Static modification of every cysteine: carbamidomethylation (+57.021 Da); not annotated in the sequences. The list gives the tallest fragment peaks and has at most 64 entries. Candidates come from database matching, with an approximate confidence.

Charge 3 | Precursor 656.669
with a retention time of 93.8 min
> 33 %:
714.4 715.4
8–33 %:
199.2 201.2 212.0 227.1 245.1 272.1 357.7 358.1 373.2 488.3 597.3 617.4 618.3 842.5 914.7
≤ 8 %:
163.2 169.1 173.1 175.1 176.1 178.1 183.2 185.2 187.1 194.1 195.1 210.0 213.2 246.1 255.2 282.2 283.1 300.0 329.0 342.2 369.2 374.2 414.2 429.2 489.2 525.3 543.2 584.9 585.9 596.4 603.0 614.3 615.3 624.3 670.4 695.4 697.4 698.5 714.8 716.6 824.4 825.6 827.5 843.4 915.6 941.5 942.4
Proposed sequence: GGLGEEVAEVLSIPEDTPR
Reliability: 0.99
Also possible: none close
Modifications: none; Molecular formula: C84H138N22O32; Bonds covered: 10 of 18; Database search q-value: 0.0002; Order not fixed by the main ion series: G1-E6, V7-V10
Peaks accounted for: 175.1 y(1), 272.1 y(2), 358.1 y(6)^2, 373.2 y(3), 374.2 y(3) isotope, 488.3 y(4), 525.3 b(6)-H2O, 543.2 b(6), 617.4 y(5), 618.3 y(5) isotope, 714.4 y(6), 827.5 y(7), 842.5 b(9) or y(15)^2, 914.7 y(8), 915.6 y(8) isotope, 941.5 b(10)

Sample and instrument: Protein cleavage by trypsin. Fragmented using HCD. Fragment m/z values are accurate only to about 0.5.